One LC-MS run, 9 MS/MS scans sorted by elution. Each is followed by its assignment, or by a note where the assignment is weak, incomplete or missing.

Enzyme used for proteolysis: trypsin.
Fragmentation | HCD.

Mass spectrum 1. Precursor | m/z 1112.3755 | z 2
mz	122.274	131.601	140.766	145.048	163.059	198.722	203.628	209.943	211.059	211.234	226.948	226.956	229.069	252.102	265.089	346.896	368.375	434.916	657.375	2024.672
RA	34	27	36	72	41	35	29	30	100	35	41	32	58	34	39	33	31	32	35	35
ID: unidentified

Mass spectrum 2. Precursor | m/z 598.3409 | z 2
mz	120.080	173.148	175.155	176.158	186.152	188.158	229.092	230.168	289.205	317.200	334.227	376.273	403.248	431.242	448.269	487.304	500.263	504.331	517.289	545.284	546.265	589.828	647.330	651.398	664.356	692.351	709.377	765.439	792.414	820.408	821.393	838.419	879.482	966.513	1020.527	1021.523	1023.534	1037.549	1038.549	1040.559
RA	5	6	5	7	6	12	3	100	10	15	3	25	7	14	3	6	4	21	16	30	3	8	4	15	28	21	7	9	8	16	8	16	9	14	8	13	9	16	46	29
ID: no reliable match

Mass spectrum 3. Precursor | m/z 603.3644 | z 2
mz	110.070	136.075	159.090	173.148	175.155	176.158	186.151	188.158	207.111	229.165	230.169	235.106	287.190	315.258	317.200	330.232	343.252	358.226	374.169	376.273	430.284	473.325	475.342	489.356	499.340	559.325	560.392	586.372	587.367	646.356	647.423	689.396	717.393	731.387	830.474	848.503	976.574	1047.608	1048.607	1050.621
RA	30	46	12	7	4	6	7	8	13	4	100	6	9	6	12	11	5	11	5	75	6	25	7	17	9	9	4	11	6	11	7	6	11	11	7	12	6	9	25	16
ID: no peptide assigned

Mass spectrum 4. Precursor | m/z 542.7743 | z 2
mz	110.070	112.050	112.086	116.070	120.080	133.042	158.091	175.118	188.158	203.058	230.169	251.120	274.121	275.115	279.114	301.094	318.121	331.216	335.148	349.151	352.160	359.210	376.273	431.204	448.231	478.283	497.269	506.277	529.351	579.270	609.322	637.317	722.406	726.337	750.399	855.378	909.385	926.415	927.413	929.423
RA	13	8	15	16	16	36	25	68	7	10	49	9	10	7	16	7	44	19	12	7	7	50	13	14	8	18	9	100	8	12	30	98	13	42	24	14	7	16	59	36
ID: no peptide assigned

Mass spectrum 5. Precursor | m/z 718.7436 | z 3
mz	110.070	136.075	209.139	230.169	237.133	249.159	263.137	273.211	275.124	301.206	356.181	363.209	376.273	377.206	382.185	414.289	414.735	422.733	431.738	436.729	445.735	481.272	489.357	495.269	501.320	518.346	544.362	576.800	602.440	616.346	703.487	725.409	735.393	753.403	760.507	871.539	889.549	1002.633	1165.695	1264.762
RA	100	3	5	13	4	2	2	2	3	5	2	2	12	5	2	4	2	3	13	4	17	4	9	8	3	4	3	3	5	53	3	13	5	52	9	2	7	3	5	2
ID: unknown

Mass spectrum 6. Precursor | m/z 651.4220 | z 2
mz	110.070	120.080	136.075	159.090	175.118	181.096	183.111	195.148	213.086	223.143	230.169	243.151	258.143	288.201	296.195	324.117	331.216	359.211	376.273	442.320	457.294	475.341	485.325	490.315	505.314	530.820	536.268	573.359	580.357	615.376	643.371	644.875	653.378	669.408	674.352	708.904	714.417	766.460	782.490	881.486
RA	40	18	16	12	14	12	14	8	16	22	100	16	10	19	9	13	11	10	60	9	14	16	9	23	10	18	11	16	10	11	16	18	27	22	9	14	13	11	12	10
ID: [TMT6plex]-ELLEIVK[TMT6plex] (prob. 0.65)
Fragment ions: y(1) 376.273; y(2) 475.341; b(1) 359.211; b(4) 714.417; a(1) 331.216; tag ion 230.169

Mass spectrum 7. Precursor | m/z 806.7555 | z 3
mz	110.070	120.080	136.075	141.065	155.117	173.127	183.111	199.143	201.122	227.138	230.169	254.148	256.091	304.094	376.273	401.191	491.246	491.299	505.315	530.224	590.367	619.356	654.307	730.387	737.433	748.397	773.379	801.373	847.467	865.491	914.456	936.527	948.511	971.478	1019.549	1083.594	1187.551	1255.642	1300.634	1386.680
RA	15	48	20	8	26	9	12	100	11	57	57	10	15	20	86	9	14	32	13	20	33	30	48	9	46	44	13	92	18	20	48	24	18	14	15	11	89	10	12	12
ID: unidentified

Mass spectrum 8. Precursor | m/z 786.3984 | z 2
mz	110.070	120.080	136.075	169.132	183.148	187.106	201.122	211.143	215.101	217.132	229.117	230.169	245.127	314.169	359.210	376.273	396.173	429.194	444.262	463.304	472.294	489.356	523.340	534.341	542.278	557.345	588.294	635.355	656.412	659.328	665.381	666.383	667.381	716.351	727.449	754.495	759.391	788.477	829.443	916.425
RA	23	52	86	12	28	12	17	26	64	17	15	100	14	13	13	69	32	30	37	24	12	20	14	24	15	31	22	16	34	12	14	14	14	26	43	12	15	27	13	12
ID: no peptide assigned

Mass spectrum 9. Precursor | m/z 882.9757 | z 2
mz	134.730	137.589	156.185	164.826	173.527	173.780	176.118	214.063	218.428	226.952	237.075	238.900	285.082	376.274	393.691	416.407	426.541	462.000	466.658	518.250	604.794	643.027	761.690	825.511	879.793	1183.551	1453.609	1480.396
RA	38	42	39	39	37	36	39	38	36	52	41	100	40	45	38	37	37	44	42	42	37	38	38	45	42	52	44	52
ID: not identified